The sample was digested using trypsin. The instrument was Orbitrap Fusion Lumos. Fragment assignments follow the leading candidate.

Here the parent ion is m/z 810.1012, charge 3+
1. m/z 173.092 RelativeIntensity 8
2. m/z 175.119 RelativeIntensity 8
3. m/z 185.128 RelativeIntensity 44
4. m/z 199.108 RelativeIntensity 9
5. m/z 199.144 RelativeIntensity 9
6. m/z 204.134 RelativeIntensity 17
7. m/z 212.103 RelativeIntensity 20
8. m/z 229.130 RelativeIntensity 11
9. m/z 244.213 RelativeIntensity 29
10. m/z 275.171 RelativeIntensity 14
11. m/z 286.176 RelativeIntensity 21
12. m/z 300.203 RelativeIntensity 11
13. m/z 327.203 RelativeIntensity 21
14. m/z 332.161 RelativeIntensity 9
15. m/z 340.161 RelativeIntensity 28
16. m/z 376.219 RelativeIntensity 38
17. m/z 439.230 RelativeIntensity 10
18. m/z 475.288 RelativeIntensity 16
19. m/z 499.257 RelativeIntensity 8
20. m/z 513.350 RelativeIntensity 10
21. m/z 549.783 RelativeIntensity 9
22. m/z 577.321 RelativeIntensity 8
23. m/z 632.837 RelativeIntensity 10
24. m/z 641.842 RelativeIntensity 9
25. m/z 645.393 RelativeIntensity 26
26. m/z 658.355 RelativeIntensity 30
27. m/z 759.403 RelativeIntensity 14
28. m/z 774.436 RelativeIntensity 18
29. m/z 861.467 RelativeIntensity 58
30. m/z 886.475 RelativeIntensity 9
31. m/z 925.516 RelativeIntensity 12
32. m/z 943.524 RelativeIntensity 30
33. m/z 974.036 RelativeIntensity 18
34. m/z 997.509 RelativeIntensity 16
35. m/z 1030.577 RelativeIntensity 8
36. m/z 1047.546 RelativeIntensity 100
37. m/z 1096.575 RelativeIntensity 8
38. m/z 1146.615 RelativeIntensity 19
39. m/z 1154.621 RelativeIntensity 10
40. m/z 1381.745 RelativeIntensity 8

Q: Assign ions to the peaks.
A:
204.134	y2
275.171	y3
376.219	y4
475.288	y5
645.393	y7
774.436	y8
861.467	y9
1047.546	y10
1146.615	y11
185.128	b2
286.176	b3
943.524	b9
1154.621	b11
641.842	b12 2+
1381.745	b13
925.516	b9-H2O
632.837	b12-H2O 2+
173.092	internal-AT
199.108	internal-TP
212.103	internal-PN
327.203	internal-PTK
332.161	internal-PYA
340.161	internal-PNQ
439.230	internal-PNQV
658.355	internal-PTKPYA

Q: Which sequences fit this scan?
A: LATPTKPYAPNQVWSEGLVTAGK (99%)

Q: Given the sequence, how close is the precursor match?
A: A theoretical m/z of 810.1005 puts the error at +0.8 ppm.